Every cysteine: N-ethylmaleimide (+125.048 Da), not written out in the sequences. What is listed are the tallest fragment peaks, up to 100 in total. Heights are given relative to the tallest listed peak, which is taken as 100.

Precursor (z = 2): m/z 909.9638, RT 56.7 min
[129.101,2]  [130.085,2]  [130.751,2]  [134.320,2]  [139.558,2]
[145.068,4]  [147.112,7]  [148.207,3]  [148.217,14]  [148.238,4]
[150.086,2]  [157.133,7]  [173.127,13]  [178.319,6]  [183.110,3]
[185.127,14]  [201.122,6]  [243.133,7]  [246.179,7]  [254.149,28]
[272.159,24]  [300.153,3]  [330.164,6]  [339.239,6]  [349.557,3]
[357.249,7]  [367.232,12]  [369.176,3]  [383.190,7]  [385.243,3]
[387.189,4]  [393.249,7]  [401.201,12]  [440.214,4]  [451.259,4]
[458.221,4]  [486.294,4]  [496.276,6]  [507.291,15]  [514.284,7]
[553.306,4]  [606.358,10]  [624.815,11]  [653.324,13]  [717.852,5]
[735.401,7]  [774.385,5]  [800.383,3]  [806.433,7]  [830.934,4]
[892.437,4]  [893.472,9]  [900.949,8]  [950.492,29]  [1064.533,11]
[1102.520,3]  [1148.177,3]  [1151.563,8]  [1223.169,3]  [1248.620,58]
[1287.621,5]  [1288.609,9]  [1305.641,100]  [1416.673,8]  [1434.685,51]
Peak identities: 129.101: y1-18, 130.085: y1-17, 147.112: y1, 157.133: a2, 173.127: int. SI-28, 185.127: b2, 201.122: int. SI, 243.133: int. IE, 246.179: y2, 254.149: b3-18, 272.159: b3, 300.153: int. IEG, 330.164: int. SIE, 357.249: a4, 367.232: b4-18, 385.243: b4, 387.189: int. SIEG, 393.249: y3, 401.201: int. ASIE, 486.294: a5, 496.276: b5-18, 507.291: y4, 514.284: b5, 606.358: y5, 624.815: y12^2, 653.324: y13^2, 717.852: y14^2, 735.401: y6, 774.385: y15^2, 806.433: y7, 893.472: y8, 900.949: precursor-18^2, 950.492: y9, 1064.533: y10, 1151.563: y11, 1248.620: y12, 1287.621: y13-18, 1288.609: y13-17, 1305.641: y13, 1416.673: y14-18, 1434.685: y14
Best candidate: IASIEGPSNGSAEVNFVK (99%)
Mods: none | Monoisotopic mass: 1817.9159 Da | Mass error: -1.6 ppm | Bond coverage: 16 of 17 | Measured neutral mass: 1817.913 Da | Residues whose order the peaks leave open: I1-A2

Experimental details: The study covers Yarrowia lipolytica and Rhodotorula toruloides. enzyme=trypsin. Fragmentation method: HCD.